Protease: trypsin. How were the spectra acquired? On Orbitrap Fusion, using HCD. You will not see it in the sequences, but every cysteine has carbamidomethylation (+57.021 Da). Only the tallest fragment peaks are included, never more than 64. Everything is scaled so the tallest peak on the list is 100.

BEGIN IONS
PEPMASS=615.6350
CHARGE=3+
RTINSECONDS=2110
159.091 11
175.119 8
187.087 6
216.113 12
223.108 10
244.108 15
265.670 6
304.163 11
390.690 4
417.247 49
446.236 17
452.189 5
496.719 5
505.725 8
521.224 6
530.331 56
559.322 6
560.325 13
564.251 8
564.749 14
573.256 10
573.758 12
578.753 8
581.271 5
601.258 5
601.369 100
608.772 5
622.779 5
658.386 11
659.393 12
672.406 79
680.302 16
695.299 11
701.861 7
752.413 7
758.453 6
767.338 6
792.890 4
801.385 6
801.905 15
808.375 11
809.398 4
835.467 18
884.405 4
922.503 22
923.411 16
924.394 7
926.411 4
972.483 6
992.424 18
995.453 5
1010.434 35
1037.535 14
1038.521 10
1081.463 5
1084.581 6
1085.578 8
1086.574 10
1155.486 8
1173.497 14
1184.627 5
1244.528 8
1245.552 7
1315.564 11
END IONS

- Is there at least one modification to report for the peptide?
  Nope.

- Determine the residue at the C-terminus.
  That is arginine (R).

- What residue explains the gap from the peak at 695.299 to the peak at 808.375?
  A difference of 113.076 is observed; it matches leucine or isoleucine (L/I), residue mass 113.084.

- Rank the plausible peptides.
  GWAEHNIDSYAALIER (firm, 99%)

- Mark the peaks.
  {"y1 +R": 175.119, "y2 +E": 304.163, "y3 +I": 417.247, "y4 +L": 530.331, "y4 2+": 265.670, "y5 +A": 601.369, "y6 +A": 672.406, "y7 +Y": 835.467, "y8 +S": 922.503, "y9 +D": 1037.535, "y14 2+": 801.385, "b2 +GW": 244.108, "b6": 695.299, "b7 +I": 808.375, "b8 +D": 923.411, "b9 +S": 1010.434, "b9 2+": 505.725, "b10 +Y": 1173.497, "b11 +A": 1244.528, "b11 2+": 622.779, "b12 +A": 1315.564, "y14-NH3 2+": 792.890, "b9-H2O": 992.424, "b9-H2O 2+": 496.719, "b10-H2O": 1155.486, "a2": 216.113, "internal AEHN": 452.189, "imm(W)": 159.091}

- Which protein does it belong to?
  Hydrolase (FEAC_13020, A0A0D8FV39), residues 62 to 77.

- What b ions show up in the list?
  b2, b6, b7, b8, b9, b10, b11 and b12.

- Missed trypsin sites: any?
  No missed sites.

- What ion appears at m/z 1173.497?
  Ion: b10. m/z: 1173.497. Corresponds to the first 10 residues (GWAEHNIDSY), charge 1+.